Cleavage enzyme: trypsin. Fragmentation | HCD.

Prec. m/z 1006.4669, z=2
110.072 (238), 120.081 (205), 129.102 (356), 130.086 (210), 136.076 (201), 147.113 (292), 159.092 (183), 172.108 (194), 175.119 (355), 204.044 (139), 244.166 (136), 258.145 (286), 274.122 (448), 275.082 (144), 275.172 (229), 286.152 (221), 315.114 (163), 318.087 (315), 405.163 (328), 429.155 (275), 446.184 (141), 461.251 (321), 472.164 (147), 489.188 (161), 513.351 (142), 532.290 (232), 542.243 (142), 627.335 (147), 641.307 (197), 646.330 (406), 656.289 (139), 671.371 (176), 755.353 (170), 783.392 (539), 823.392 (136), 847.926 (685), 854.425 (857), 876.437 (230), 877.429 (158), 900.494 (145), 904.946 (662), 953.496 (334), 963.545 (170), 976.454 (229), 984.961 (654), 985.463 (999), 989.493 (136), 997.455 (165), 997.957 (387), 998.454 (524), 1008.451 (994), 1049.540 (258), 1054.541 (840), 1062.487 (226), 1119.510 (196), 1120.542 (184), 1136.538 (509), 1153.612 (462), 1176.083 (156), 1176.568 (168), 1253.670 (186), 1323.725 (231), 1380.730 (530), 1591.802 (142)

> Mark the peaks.
y1 +K 147.113; y2 +Q 275.172; y3 +W 461.251; y4 +A 532.290; y5 +N 646.330; y6 +H 783.392; y7 +A 854.425; y8 +V 953.496; y9 +T 1054.541; y10 +V 1153.612; y12 +GL 1323.725; y13 +G 1380.730; y16(2+) +PGC(+57.02) 847.926; y17(2+) +G 876.437; y18(2+) +G 904.946; b1 +(+43.01)-C(+57.02) 204.044; b3 +GG 318.087; b5 +PG 472.164; y1-H2O 129.102; y1-NH3 130.086; y2-NH3 258.145; p-H2O(2+) 997.455; p-NH3(2+) 997.957; int GC(+57.02)G 275.082; int PGC(+57.02) 315.114; int PGC(+57.02)GG 429.155; int PGC(+57.02)GGL 542.243; imm. H 110.072; imm. W 159.092; p-NH3(2+) M+1 998.454

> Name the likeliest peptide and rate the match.
(+43.01)-C(+57.02)GGPGC(+57.02)GGLVTVAHNAWQK (confidence 0.99)

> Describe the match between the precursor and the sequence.
The expected m/z is 1006.4649, making the error +2.0 ppm.